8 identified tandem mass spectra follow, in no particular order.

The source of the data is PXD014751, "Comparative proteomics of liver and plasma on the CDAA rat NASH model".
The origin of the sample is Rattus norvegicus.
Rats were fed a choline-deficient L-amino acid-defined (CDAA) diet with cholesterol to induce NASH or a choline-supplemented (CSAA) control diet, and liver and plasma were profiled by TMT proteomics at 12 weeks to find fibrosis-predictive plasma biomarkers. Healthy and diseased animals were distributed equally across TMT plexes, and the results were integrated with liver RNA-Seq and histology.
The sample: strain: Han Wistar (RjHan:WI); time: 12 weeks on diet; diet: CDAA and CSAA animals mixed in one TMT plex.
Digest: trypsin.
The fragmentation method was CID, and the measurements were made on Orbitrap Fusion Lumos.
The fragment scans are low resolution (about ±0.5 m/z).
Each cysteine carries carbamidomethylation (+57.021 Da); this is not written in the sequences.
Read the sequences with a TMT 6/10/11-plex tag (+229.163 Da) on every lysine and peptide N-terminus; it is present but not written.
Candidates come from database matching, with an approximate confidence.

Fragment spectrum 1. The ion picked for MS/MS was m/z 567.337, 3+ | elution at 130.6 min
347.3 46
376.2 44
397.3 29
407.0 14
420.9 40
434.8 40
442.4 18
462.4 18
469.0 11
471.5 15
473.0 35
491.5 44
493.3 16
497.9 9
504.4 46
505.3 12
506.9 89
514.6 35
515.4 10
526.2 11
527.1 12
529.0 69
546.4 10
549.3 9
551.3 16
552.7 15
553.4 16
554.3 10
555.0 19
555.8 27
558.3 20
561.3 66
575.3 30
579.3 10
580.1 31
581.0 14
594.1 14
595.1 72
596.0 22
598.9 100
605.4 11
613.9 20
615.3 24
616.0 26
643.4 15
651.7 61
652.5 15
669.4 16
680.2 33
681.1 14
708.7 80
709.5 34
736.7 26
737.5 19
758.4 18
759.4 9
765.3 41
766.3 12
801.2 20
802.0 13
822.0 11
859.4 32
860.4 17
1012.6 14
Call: TPTPGSLELAQK
Assignment confidence: fairly confident
Calculated monoisotopic mass: 1698.9922 Da
Share of listed intensity explained: 26%
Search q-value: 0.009
Ion assignments: 598.9: b10^2; 506.9: b8^2; 561.3: parent-H2O^3; 504.4: y2; 376.2: y1; 575.3: y3; 558.3: y3-NH3; 442.4: b7^2; 1012.6: b8; 505.3: y2 13C; 497.9: b8-H2O^2

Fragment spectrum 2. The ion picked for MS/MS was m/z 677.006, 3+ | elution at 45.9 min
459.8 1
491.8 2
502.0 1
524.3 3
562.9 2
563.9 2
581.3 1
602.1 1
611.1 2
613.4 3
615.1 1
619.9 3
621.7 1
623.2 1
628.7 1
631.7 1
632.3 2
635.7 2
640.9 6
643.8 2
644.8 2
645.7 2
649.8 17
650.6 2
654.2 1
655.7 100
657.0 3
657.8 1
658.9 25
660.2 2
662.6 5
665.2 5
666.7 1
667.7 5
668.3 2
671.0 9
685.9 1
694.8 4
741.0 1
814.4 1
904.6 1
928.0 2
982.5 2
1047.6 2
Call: SREEASGTPAHQM(+15.99)NLR
Assignment confidence: fairly confident
Calculated monoisotopic mass: 2028.0010 Da
Share of listed intensity explained: 16%
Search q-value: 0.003
Ion assignments: 649.8: y12^2; 671.0: parent-H2O^3; 640.9: y12-H2O^2; 524.3: b8^2; 1047.6: b8

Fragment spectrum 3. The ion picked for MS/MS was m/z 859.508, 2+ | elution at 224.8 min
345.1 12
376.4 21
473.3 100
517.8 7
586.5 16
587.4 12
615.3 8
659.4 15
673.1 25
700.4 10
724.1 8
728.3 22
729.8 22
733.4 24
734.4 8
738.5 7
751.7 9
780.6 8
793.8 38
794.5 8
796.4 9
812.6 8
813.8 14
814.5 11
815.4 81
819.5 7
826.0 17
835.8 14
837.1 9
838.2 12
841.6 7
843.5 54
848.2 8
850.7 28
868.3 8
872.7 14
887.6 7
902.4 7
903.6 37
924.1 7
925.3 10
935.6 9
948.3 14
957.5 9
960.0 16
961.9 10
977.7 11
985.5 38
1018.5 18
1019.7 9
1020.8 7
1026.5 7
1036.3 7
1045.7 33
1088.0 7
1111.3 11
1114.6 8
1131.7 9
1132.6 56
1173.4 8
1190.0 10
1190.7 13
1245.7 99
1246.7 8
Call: DIELDGLFIPK
Assignment confidence: confident
Calculated monoisotopic mass: 1717.0068 Da
Share of listed intensity explained: 50%
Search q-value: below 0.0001
Ion assignments: 473.3: y2; 1245.7: b9; 815.4: b5; 1132.6: b8; 985.5: b7; 903.6: y6; 850.7: parent-H2O^2; 733.4: y4; 376.4: y1; 1018.5: y7; 586.5: y3; 587.4: b3; 345.1: b1; 700.4: b4; 1131.7: y8; 1114.6: b8-H2O; 734.4: y4 13C; 1246.7: b9 13C

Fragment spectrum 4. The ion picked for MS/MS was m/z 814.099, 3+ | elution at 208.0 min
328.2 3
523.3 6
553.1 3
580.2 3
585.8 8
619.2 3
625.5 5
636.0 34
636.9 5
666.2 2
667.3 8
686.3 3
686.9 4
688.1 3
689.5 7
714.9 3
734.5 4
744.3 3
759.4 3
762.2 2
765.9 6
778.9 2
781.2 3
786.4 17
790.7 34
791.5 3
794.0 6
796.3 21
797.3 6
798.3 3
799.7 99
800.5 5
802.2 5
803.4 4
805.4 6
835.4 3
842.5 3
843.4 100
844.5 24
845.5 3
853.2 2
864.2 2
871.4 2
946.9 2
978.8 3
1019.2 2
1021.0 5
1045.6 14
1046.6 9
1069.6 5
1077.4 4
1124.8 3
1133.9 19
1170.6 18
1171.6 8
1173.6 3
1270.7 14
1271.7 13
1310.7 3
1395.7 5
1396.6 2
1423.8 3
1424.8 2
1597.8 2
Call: AQEEGVPETPQPLTDAFLLR
Assignment confidence: confident
Calculated monoisotopic mass: 2439.2848 Da
Share of listed intensity explained: 71%
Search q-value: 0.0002
Ion assignments: 843.4: b6; 799.7: y14^2; 636.0: y11^2; 790.7: y14-H2O^2; 844.5: b6 13C; 1133.9: b19^2; 1170.6: b9; 1045.6: y9; 1270.7: y11; 1271.7: y11 13C; 1046.6: y9 13C; 1171.6: b9 13C; 689.5: b11-H2O^2; 523.3: y9^2; 1069.6: b8; 1395.7: b11; 625.5: b10-H2O^2; 734.5: y6; 744.3: b5; 686.3: y12^2; 1173.6: y10; 835.4: y7; 1396.6: b11 13C; 1597.8: y14

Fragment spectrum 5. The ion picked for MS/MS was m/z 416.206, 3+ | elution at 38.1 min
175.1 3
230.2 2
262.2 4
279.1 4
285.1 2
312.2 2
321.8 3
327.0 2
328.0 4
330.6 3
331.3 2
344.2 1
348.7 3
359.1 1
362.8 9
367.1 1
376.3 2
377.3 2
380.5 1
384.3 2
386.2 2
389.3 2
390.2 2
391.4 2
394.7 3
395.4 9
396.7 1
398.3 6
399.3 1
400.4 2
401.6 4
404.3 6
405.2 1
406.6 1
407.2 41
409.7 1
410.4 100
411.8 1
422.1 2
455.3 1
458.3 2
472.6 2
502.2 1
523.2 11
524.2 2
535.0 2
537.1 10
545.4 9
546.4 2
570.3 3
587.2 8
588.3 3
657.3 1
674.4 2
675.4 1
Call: EVEHTCSR
Assignment confidence: confident
Calculated monoisotopic mass: 1245.5975 Da
Share of listed intensity explained: 54%
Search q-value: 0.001
Ion assignments: 410.4: parent-H2O^3; 523.2: y4; 537.1: b7^2; 362.8: b4^2; 395.4: y6^2; 587.2: b3; 330.6: y5^2; 588.3: b3 13C; 175.1: y1; 458.3: b2; 331.3: a1; 524.2: y4 13C

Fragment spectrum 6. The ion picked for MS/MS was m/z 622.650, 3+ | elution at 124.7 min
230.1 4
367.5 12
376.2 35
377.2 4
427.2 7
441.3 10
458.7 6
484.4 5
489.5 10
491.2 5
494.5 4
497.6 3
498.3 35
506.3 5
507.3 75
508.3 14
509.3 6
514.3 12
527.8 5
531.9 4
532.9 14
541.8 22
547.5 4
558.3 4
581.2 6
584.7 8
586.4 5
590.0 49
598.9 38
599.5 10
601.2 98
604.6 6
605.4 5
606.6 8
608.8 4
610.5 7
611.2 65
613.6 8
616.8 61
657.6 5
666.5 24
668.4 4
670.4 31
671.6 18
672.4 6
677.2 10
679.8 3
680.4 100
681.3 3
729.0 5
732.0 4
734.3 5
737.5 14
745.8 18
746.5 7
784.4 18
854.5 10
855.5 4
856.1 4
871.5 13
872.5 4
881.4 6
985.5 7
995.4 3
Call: FHYGFNSNYMK
Assignment confidence: confident
Calculated monoisotopic mass: 1864.9336 Da
Share of listed intensity explained: 58%
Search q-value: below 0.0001
Ion assignments: 680.4: b9^2; 507.3: y2; 616.8: parent-H2O^3; 590.0: b8-H2O^2; 598.9: b8^2; 376.2: y1; 498.3: b6^2; 670.4: y3; 541.8: b7^2; 745.8: b10^2 or y10^2; 784.4: y4; 532.9: b7-H2O^2; 508.3: y2 13C; 871.5: y5; 514.3: b2; 489.5: b6-H2O^2; 441.3: b5^2; 985.5: y6; 881.4: b5; 734.3: b4; 872.5: y5 13C; 995.4: b6

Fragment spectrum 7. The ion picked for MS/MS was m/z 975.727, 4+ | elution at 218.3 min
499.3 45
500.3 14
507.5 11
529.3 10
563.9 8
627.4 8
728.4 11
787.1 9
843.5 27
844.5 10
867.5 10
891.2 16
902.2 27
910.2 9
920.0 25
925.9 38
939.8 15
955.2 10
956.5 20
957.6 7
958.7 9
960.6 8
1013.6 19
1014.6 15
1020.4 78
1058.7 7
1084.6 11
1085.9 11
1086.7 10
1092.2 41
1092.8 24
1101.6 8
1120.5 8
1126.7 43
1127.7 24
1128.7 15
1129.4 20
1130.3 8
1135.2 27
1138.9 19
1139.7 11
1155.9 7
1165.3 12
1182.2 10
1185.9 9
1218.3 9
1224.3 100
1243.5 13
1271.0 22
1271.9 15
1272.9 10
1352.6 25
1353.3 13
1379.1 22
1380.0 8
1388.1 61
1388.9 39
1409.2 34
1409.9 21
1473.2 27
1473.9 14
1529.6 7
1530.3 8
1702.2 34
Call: QGNPNSEGLPYWPVFDHDEQYLQLDTQPAVGR
Assignment confidence: fairly confident
Calculated monoisotopic mass: 3898.8754 Da
Share of listed intensity explained: 43%
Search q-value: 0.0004
Ion assignments: 1388.1: y23^2; 499.3: y5; 1126.7: b9; 1092.2: y28^3; 925.9: y23^3; 1409.2: b22^2; 1473.2: y25^2 or b23^2; 843.5: y8; 1352.6: b21^2; 1127.7: b9 13C; 1271.0: b20^2; 956.5: b7 or y9; 1013.6: b8; 1014.6: b8 13C; 500.3: y5 13C; 1084.6: y10; 728.4: y7; 507.5: b8^2; 844.5: y8 13C; 529.3: b3; 958.7: b15^2; 787.1: b12^2; 627.4: y6; 563.9: b9^2; 1529.6: b24^2

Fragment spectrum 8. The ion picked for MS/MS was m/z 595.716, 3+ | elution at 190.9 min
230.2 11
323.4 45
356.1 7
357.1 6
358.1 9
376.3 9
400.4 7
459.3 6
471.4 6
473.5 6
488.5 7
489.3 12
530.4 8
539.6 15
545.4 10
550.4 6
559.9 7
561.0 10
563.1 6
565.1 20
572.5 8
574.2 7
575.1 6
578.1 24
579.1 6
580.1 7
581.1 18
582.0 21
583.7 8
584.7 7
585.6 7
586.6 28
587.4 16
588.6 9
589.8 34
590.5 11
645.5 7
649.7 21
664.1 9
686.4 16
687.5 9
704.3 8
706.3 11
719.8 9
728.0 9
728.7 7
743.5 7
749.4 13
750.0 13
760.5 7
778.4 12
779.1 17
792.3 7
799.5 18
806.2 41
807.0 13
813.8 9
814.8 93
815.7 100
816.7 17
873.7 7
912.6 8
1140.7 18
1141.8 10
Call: TQLNLLLDKLR
Assignment confidence: confident
Calculated monoisotopic mass: 1784.1289 Da
Share of listed intensity explained: 30%
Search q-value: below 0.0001
Ion assignments: 323.4: y3^2; 806.2: b10^2; 589.8: parent-H2O^3; 1140.7: b8; 799.5: b5; 686.4: b4; 749.4: b9^2; 1141.8: b8 13C; 664.1: y9^2; 728.0: y10^2; 687.5: b4 13C; 572.5: b3; 912.6: b6; 760.5: y4; 645.5: y3; 400.4: b5^2; 873.7: y5; 743.5: y4-NH3; 550.4: y7^2; 459.3: b2